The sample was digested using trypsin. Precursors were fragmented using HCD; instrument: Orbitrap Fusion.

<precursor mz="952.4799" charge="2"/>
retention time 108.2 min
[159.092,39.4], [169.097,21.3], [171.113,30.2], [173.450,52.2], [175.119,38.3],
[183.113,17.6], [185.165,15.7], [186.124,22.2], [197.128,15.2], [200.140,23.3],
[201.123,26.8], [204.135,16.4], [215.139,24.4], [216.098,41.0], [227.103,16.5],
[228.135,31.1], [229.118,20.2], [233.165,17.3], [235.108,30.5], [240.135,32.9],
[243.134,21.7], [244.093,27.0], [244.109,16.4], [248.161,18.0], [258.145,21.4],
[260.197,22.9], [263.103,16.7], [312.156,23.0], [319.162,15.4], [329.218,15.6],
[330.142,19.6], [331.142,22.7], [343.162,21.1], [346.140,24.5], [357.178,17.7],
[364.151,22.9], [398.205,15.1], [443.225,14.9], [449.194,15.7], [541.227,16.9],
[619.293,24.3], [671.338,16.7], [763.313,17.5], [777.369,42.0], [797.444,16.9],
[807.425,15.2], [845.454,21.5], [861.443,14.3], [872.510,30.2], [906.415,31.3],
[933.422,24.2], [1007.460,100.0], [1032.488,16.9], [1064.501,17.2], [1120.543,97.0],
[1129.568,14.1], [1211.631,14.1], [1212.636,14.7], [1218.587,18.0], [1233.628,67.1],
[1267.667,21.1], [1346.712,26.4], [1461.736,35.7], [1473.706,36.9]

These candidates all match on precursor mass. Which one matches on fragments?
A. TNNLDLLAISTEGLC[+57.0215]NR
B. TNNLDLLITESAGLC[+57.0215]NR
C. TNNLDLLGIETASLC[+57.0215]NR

Result: B, TNNLDLLITESAGLC[+57.0215]NR.

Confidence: confident
Peaks accounted for: 175.119 -> y1+ +R; 449.194 -> y3+ +C[+57.0215]N; 777.369 -> y7+; 906.415 -> y8+ +E; 1007.460 -> y9+ +T; 1120.543 -> y10+ +I; 1233.628 -> y11+ +L; 1346.712 -> y12+ +L; 1461.736 -> y13+ +D; 216.098 -> b2+ +TN; 330.142 -> b3+ +N; 443.225 -> b4+ +L; 671.338 -> b6+ +DL; 541.227 -> b5-NH3+; 1267.667 -> b12-H2O+; 331.142 -> GLC[+57.0215] internal; 343.162 -> NLD internal